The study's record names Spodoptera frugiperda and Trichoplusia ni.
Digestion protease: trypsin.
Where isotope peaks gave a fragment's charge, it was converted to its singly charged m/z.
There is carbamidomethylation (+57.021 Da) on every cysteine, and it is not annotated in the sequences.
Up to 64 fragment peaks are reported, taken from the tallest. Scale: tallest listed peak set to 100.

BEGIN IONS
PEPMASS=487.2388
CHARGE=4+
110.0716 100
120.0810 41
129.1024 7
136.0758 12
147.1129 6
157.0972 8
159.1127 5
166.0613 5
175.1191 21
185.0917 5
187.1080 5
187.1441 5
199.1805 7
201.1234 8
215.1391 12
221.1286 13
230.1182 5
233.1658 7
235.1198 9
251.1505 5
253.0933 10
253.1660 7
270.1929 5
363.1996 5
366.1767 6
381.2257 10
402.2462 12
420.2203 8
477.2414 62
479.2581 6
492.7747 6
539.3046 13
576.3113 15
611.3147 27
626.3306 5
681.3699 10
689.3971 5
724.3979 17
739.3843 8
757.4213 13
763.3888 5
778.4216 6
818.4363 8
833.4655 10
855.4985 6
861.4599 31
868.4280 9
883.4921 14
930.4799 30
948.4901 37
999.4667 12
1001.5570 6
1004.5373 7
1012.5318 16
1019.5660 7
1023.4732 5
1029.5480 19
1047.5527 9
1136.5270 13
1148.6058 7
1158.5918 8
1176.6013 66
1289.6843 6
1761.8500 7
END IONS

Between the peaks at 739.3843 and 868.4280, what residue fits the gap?
A difference of 129.0437 is observed; it matches glutamate (E), residue mass 129.0426.

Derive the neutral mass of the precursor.
1944.926 Da. Working: subtract the proton mass 1.00728 from the m/z, then multiply by 4.

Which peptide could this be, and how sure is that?
SPHDILFHMEAEHNIR
Confidence in the match: secure, 99%

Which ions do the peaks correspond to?
mz,ion
110.07,H immonium
120.08,F immonium
175.12,y1+
576.31,PHDIL internal
539.30,y4+
1136.53,y9+
999.47,y8+
402.25,y3+
868.43,y7+
739.38,y6+
157.10,a2+
1761.85,y14+
366.18,HDI internal
479.26,HDIL internal
270.19,y2-H2O+
185.09,b2+

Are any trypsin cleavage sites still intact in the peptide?
It has none.

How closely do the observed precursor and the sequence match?
m/z (calc) = 487.2389; error = -0.2 ppm.

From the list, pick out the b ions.
b2.

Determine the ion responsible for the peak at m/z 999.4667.
The signal at m/z 999.4667 corresponds to y8+, namely the last 8 residues (MEAEHNIR), charge 1+.